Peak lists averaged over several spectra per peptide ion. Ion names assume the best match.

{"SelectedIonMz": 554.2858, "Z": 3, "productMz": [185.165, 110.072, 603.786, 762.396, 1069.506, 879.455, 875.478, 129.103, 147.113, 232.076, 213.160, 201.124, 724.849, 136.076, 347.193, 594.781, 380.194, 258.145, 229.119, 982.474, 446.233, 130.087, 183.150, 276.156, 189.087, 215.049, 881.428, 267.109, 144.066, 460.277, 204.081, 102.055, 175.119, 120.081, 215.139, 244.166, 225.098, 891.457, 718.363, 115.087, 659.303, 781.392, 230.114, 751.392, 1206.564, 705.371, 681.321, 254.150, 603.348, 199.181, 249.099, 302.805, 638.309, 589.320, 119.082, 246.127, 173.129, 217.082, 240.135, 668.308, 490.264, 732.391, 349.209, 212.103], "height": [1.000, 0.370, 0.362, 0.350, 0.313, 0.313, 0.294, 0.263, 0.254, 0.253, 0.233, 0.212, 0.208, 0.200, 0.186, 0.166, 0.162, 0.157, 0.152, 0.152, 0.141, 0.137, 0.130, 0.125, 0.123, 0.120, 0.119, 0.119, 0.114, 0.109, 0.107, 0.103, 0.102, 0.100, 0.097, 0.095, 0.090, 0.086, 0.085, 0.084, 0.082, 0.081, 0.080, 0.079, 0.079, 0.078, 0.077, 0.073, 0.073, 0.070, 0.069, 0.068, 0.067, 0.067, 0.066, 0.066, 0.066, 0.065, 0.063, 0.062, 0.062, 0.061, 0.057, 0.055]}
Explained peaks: 147.113 y1 +K, 276.156 y2 +E, 347.193 y3 +A, 460.277 y4 +L, 589.320 y5 +E, 718.363 y6 +E, 881.428 y7 +Y, 982.474 y8 +T, 1069.506 y9 +S, 1206.564 y10 +H, 603.786 y10++, 668.308 y11++ +E, 724.849 y12++ +L, 781.392 y13++ +I, 213.160 b2 +VI, 129.103 y1-H2O, 130.087 y1-NH3, 258.145 y2-H2O, 594.781 y10-H2O++, 659.303 y11-H2O++, 185.165 a2, 189.087 int. ST, 225.098 int. HS, 249.099 int. EH-H2O, 267.109 int. EH, 380.194 int. LEH, 102.055 E immonium, 110.072 H immonium, 136.076 Y immonium
Best candidate: VILEHSTYEELAEK (prob. 0.99)
Mods: none
Cleavages seen: 13 of 13
Residues the ladder does not order: none

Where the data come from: Species sampled: Escherichia coli. The peptide ions were fragmented by HCD.